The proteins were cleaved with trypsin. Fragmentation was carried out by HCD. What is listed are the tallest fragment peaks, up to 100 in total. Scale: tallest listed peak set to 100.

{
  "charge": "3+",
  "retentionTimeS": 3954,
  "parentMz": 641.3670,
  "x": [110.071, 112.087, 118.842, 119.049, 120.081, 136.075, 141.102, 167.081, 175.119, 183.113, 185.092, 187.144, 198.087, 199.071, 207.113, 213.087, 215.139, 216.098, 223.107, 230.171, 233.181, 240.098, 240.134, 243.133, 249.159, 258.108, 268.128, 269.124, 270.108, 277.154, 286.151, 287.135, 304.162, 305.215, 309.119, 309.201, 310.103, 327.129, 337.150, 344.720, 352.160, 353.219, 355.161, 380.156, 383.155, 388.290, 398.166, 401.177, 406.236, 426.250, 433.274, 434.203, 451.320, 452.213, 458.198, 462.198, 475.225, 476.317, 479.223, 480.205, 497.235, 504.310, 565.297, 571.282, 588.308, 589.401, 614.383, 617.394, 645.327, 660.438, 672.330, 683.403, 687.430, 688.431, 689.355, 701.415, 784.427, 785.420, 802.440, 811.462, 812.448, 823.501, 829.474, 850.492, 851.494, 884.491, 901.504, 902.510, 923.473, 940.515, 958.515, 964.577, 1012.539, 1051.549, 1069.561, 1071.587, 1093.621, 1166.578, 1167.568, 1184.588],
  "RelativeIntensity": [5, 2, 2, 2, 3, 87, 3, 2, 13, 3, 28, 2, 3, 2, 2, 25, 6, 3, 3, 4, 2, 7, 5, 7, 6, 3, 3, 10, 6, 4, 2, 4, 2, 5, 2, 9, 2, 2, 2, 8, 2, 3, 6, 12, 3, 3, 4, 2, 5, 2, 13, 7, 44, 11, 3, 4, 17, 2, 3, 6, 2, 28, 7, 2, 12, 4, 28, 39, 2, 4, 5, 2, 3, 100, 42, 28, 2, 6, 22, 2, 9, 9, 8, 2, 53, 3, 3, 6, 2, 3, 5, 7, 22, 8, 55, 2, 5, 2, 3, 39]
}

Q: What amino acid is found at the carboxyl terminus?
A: K = lysine.

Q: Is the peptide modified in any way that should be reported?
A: Yes: a TMTpro tag on the N-terminus and a TMTpro tag on K11.

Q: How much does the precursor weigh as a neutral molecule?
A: 1921.079 Da, calculated as (m/z − 1.00728) × 3.

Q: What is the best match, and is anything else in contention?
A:
- [+304.2071]-QALAYLEQSYK[+304.2071] (confident)

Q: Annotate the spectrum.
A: 136.075 imm(Y), 198.087 int QS-18, 215.139 int LE-28, 216.098 int QS, 240.098 int EQ-18, 243.133 int LE, 249.159 int YL-28, 258.108 int EQ, 277.154 int YL, 305.215 tag ion, 406.236 y4-18(2+), 433.274 b1, 451.320 y1, 476.317 a2, 504.310 b2, 589.401 a3, 614.383 y2, 617.394 b3, 660.438 a4, 683.403 y3-18, 688.431 b4, 701.415 y3, 811.462 y4-18, 812.448 y4-17, 823.501 a5, 829.474 y4, 851.494 b5, 958.515 y5, 964.577 b6, 1093.621 b7

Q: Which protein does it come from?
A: Nuclear pore complex protein Nup93 (NUP93, Q8N1F7), residues 257 to 267.